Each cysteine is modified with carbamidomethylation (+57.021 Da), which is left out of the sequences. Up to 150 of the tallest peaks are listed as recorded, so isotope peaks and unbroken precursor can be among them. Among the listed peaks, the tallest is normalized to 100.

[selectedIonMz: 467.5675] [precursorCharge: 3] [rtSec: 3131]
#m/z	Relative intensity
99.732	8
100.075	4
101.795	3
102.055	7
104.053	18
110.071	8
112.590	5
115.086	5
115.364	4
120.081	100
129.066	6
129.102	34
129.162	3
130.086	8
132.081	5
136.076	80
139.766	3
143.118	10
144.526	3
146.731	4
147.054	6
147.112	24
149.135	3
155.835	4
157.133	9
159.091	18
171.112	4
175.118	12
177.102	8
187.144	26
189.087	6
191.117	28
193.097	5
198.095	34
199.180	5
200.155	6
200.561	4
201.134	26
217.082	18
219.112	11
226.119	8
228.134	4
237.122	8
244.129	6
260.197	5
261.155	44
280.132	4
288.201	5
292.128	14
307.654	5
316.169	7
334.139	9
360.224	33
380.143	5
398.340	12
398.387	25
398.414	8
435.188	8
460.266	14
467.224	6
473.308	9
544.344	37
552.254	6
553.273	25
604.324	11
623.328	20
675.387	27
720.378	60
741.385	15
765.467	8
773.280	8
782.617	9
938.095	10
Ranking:
1) AFDTYQMAIVNK 99%
Modifications: none; Calculated mass: 1399.6806 Da; Precursor error: +0.1 ppm; Intensity explained: 50%; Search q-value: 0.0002; Protein match: Proteasome subunit beta (G4LYE6); Species: Schistosoma mansoni; Order not fixed by the main ion series: A1-F2, Y5-Q6
Interpreted peaks: {"104.053": "M immonium", "120.081": "F immonium", "129.102": "y1-H2O", "130.086": "y1-NH3", "136.076": "Y immonium", "147.112": "y1", "189.087": "internal DT-CO", "191.117": "a2", "217.082": "internal DT", "219.112": "b2", "244.129": "y2-NH3", "261.155": "y2", "292.128": "internal YQ", "316.169": "internal MAI", "334.139": "b3", "360.224": "y3", "380.143": "internal DTY", "435.188": "b4", "473.308": "y4", "544.344": "y5", "675.387": "y6"}

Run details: The specimen is from Schistosoma mansoni. Conditions of this sample: material: esophageal fragment of adult worm; time: adult, 45 days after mouse infection. Digestion of the proteins employed trypsin. Source instrument: Q Exactive HF.